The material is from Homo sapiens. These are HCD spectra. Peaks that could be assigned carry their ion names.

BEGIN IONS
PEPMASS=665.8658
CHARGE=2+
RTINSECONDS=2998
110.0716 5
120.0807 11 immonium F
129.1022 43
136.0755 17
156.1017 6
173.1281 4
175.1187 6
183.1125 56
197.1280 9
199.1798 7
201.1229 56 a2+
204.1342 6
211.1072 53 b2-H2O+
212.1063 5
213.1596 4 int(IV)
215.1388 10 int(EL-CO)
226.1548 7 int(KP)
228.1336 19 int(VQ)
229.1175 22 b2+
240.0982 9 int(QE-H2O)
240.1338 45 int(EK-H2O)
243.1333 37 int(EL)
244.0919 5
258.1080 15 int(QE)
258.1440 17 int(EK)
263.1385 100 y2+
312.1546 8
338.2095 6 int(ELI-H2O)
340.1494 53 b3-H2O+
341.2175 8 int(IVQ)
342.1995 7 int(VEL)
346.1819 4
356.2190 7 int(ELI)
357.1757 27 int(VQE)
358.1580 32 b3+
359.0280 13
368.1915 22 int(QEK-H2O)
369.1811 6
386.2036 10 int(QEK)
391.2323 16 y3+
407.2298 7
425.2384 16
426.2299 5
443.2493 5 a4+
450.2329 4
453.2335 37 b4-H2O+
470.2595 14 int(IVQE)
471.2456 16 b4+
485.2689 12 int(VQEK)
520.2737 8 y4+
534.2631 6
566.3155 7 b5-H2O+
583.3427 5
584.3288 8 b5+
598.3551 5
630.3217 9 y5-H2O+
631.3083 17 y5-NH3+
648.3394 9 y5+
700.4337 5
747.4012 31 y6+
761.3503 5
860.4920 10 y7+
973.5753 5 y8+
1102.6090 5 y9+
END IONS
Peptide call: EVELIVQEKPF, 99%
Theoretical neutral mass: 1329.7180 Da
Backbone bonds with an ion: 8 of 10
Species: Homo sapiens
Observed mass: 1329.717 Da
Residues whose order the peaks leave open: E1-V2, P10-F11